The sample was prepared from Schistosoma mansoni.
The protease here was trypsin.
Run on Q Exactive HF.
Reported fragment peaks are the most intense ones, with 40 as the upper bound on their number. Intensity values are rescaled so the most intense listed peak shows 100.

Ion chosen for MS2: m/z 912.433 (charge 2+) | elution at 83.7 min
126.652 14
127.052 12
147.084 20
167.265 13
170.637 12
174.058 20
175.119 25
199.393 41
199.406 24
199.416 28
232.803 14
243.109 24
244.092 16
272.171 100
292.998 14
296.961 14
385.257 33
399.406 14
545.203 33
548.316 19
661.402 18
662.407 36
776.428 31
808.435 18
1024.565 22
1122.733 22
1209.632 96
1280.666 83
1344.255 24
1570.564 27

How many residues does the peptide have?
The peptide is 15 residues long.

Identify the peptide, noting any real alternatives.
[+42.0106]-MQNEAGEFVDIYIPR
Match probability: 0.99
Runners-up: none in contention

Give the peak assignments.
b1 = 174.06, y1 = 175.12, y2 = 272.17, y3 = 385.26, b4 = 545.20, y4 = 548.32, y5 = 661.40, y6 = 776.43

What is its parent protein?
40S ribosomal protein S21 (G4VQS2), residues 1 to 15.

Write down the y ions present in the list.
y1, y2, y3, y4, y5 and y6.